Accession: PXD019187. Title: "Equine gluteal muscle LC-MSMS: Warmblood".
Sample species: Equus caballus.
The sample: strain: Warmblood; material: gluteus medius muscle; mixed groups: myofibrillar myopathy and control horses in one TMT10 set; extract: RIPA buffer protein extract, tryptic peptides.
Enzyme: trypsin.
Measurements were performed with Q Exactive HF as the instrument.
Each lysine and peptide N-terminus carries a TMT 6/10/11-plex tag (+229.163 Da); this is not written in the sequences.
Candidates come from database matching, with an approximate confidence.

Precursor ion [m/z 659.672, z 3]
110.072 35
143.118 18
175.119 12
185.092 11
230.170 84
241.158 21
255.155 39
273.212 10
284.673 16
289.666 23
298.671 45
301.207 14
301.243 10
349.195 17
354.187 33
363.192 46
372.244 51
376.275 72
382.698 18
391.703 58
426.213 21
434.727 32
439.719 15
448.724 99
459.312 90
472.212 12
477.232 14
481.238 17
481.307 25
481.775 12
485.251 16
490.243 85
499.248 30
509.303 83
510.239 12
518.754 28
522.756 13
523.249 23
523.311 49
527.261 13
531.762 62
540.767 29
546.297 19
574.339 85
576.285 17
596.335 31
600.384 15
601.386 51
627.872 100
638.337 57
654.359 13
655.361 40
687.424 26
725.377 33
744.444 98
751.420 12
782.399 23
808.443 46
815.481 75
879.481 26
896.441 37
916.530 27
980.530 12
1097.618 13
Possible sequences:
1. AAHSEGNTTAGLDM[Oxidation]K, probability 0.99
Formula: C76[13C]8H139N21[15N]2O29S
Calculated mass: 1976.0039 Da
Bond coverage: 14 of 14
Observed mass: 1975.994 Da
Annotation: 110.072 is immonium H, 230.170 is whole tag, 255.155 is b3++, 273.212 is a1, 289.666 is b4-H2O++, 298.671 is b4++, 301.207 is b1, 354.187 is b5-H2O++, 363.192 is b5++, 372.244 is b2, 376.275 is y1, 382.698 is b6-H2O++, 391.703 is b6++, 439.719 is b7-H2O++, 448.724 is b7++, 459.312 is y2-CH4SO, 481.307 is a3, 490.243 is b8-H2O++, 499.248 is b8++, 509.303 is b3, 523.311 is y2, 540.767 is b9-H2O++, 574.339 is y3-CH4SO, 576.285 is b10-H2O++, 596.335 is b4, 638.337 is y3, 687.424 is y4-CH4SO, 725.377 is b5, 744.444 is y5-CH4SO, 751.420 is y4, 782.399 is b6, 808.443 is y5, 815.481 is y6-CH4SO, 879.481 is y6, 896.441 is b7, 916.530 is y7-CH4SO, 980.530 is y7